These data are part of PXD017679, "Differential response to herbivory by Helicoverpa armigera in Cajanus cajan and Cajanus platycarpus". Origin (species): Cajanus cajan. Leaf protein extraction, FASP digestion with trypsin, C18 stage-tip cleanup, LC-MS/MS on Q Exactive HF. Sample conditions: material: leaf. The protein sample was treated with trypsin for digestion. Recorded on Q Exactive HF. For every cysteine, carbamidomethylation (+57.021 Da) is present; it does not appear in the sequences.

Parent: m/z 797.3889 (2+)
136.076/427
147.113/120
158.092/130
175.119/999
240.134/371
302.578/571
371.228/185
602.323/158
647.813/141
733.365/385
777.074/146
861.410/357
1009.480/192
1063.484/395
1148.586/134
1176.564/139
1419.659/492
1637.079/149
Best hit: AVEREFEMALQDR
Estimated confidence: firm, 99%
Mods: none
Precursor error: +1.0 ppm
Bonds covered: 7 of 12
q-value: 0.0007
Source protein: 97 kDa heat shock protein (KK1_031484, A0A151RWH6)
Position in protein: 594-606
Order not shown by the fragments: A1-E3, R4-E5, F6-E7, Q11-D12
Fragment annotation: y1 = 175.119, y5 = 602.323, y6 = 733.365, y8 = 1009.480, y10^2+ = 647.813, b7 = 861.410, b9 = 1063.484, b10 = 1176.564, b12 = 1419.659, y1-17 = 158.092